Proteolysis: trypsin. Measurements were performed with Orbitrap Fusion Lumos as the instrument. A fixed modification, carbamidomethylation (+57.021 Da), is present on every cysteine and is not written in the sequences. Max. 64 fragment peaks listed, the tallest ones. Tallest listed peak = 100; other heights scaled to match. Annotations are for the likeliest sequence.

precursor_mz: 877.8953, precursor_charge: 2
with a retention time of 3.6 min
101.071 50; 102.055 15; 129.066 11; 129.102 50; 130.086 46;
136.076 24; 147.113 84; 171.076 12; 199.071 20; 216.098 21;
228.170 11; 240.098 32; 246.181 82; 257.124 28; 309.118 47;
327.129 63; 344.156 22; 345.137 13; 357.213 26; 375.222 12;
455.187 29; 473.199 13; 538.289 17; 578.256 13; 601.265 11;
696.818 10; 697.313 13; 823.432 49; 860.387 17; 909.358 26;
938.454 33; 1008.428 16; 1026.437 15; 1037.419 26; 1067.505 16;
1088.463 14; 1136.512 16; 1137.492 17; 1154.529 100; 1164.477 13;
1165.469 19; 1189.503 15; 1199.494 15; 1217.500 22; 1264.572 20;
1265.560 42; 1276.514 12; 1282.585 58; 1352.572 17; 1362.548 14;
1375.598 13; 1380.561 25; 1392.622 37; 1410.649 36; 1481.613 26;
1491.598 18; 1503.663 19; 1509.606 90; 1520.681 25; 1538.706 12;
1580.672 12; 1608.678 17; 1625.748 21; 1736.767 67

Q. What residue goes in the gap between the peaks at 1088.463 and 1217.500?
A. The gap is 129.037, which matches glutamate (E), residue mass 129.043.

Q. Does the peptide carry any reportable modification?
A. No reportable modification.

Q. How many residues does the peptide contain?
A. Number of residues: 14.

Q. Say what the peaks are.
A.
ion	m/z
y1+	147.113
y2+	246.181
y3+	375.222
y4+	538.289
y6+	823.432
y7+	938.454
y8+	1067.505
y9+	1154.529
y10+	1282.585
y11+	1410.649
y12+	1538.706
y13+	1625.748
b3+	345.137
b4+	473.199
b5+	601.265
b9+	1088.463
b10+	1217.500
b11+	1380.561
b12+	1509.606
b13+	1608.678
y1-H2O+	129.102
y1-NH3+	130.086
y2-H2O+	228.170
y3-H2O+	357.213
y9-H2O+	1136.512
y9-NH3+	1137.492
y10-H2O+	1264.572
y10-NH3+	1265.560
y11-H2O+	1392.622
y11-H2O++	696.818
y11-NH3++	697.313
y12-H2O+	1520.681
b2-H2O+	199.071
b3-H2O+	327.129
b4-H2O+	455.187
b10-H2O+	1199.494
b11-H2O+	1362.548
b12-H2O+	1491.598
a1+	102.055
a10+	1189.503
a11+	1352.572
a12+	1481.613
a13+	1580.672
internal-SQ	216.098
internal-QQ	257.124
internal-SQQ	344.156
internal-REYE	578.256
Q immonium	101.071
Y immonium	136.076

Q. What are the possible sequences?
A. ESQQQSEDREYEVK - 0.99

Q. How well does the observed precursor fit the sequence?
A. Referenced to the computed m/z of 877.8950, the error is +0.3 ppm.